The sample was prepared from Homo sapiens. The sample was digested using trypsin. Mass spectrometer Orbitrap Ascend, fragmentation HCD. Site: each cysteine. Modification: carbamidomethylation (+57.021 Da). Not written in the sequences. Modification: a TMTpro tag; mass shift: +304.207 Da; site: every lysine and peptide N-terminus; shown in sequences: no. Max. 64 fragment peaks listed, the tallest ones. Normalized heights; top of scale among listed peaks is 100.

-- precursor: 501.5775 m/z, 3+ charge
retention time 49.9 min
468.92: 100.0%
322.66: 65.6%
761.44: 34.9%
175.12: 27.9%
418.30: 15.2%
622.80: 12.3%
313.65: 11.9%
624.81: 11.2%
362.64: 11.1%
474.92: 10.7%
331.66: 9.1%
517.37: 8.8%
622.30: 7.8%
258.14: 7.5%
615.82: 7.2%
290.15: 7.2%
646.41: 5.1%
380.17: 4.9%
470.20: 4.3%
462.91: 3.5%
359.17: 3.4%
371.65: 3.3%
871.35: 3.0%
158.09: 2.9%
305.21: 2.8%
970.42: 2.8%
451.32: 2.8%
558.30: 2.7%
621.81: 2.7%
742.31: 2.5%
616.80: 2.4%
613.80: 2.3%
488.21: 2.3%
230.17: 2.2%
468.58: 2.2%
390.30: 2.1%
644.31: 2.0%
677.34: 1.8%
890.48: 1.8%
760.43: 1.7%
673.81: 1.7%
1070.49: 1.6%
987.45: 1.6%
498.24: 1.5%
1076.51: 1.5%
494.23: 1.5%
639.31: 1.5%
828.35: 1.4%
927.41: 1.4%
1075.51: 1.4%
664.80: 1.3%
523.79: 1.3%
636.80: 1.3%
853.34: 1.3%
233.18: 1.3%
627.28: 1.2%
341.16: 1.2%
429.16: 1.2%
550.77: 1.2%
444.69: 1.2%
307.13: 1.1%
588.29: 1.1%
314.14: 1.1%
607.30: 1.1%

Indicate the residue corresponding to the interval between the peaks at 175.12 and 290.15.
Spacing 115.03 -> aspartate (D), residue mass 115.03.

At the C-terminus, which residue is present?
It is arginine (R).

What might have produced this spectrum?
LVEDERS(+79.97)DR 99%

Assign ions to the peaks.
y1-NH3 158.09 | y1 175.12 | y4-H3PO4 2+ 258.14 | y2 290.15 | whole tag 305.21 | y4 2+ 307.13 | y5-H3PO4 2+ 322.66 | y3-H3PO4 359.17 | y5-H2O 2+ 362.64 | y5 2+ 371.65 | y6-H3PO4 2+ 380.17 | a1 390.30 | b1 418.30 | y6 2+ 429.16 | y7-H3PO4 2+ 444.69 | parent-H3PO4 3+ 468.92 | y8-H3PO4 2+ 494.23 | b2 517.37 | b6 2+ 523.79 | b7-H3PO4 2+ 558.30 | b7 2+ 607.30 | b8-H3PO4 2+ 615.82 | y5-H3PO4 644.31 | b3 646.41 | b8 2+ 664.80 | b4 761.44 | b5 890.48 | y8-H3PO4 987.45

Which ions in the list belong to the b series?
b1, b2, b3, b4, b5, b6, b7 and b8.

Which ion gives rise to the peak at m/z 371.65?
You are looking at y5 2+ at m/z 371.65, which corresponds to the last 5 residues (ERSDR), charge 2+.

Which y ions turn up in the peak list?
y1, y2, y4, y5 and y6.

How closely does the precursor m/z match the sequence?
The calculated m/z is 501.5772, so the error is +0.6 ppm.